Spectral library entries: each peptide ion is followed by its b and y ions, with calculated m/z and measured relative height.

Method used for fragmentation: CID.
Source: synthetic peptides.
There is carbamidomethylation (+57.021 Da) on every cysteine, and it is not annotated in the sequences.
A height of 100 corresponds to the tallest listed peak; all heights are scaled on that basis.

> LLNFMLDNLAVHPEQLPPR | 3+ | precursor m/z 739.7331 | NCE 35
    227.175: 4 = b2
    341.218: 9 = b3
    369.224: 4 = y3
    370.208: 2 = y6^2
    418.735: 4 = y7^2
    482.309: 2 = y4
    487.264: 20 = y8^2
    488.287: 9 = b4
    536.799: 11 = y9^2
    572.317: 14 = y10^2
    610.367: 4 = y5
    619.327: 12 = b5
    628.859: 7 = y11^2
    685.881: 24 = y12^2
    691.368: 3 = b12^2
    732.411: 3 = b6
    743.394: 2 = y13^2
    799.936: 97 = y14^2
    836.462: 18 = y7
    847.438: 3 = b7
    865.456: 89 = y15^2
    868.445: 2 = b15^2
    924.987: 2 = b16^2
    938.991: 53 = y16^2
    973.521: 11 = y8
    996.012: 100 = y17^2
    1022.040: 2 = b18^2
    1052.554: 4 = y18^2
    1072.590: 2 = y9
    1074.565: 3 = b9
    1145.602: 2 = b10
    1244.671: 3 = b11

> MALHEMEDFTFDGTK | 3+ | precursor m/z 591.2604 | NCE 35
    203.085: 4 = b2
    284.142: 2 = y5^2
    305.182: 8 = y3
    316.169: 1 = b3
    334.666: 13 = y6^2
    357.159: 3 = b6^2
    408.200: 18 = y7^2
    420.209: 14 = y4
    421.680: 18 = b7^2
    453.228: 3 = b4
    465.714: 5 = y8^2
    479.194: 36 = b8^2
    530.235: 8 = y9^2
    552.728: 25 = b9^2
    567.277: 72 = y5
    582.270: 10 = b5
    595.755: 1 = y10^2
    603.252: 25 = b10^2
    660.277: 2 = y11^2
    668.325: 100 = y6
    676.786: 1 = b11^2
    713.311: 10 = b6
    728.806: 4 = y12^2
    734.300: 7 = b12^2
    762.810: 2 = b13^2
    785.348: 26 = y13^2
    813.334: 10 = b14^2
    815.393: 22 = y7
    820.867: 38 = y14^2
    842.354: 20 = b7
    930.420: 17 = y8
    957.380: 29 = b8
    1059.463: 4 = y9
    1104.449: 8 = b9

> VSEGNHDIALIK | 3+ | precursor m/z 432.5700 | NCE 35
    187.108: 7 = b2
    370.154: 1 = b7^2
    405.248: 1 = y7^2
    490.780: 12 = y9^2
    555.301: 61 = y10^2
    557.402: 2 = y5
    598.817: 100 = y11^2

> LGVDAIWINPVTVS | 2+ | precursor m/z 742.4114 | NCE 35
    502.287: 25 = y5
    569.329: 81 = b6
    616.330: 88 = y6
    729.414: 6 = y7
    755.409: 12 = b7
    868.493: 100 = b8
    915.493: 100 = y8
    982.536: 31 = b9
    1178.657: 25 = b11
    1279.704: 19 = b12